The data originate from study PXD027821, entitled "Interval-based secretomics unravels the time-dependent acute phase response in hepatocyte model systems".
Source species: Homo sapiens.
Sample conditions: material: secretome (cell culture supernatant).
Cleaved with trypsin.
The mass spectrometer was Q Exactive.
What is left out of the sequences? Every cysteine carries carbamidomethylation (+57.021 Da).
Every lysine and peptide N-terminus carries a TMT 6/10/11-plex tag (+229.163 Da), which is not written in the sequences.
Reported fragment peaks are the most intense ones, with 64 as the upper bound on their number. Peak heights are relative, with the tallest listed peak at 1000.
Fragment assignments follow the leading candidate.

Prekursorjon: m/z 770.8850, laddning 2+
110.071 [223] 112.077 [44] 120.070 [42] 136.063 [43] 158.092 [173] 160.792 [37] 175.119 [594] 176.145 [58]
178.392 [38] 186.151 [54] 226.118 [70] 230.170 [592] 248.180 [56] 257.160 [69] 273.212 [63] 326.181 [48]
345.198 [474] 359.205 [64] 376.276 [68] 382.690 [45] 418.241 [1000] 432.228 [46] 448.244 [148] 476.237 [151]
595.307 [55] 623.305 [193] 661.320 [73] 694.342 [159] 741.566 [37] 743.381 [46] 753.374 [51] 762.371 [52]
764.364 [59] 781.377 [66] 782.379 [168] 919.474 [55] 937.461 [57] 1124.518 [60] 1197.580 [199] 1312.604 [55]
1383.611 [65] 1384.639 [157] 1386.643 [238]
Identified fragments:
- 158.092: y1-NH3
- 175.119: y1
- 230.170: whole tag
- 257.160: y2-NH3
- 345.198: b1
- 418.241: y4
- 448.244: a2
- 476.237: b2
- 595.307: a3
- 623.305: b3
- 661.320: y7
- 694.342: b4
- 762.371: precursor-NH3++
- 781.377: b5
- 937.461: b7
Top hit: DMFASVGADGSVR
How sure: 99%
Close rivals: nothing close
Mods: only the fixed ones | Calculated monoisotopic mass: 1539.7554 Da | Share of listed intensity explained: 64% | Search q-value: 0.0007 | Protein: DDB1- and CUL4-associated factor 7 (DCAF7, P61962) | Residues the ladder does not order: A8-D9, G10-V12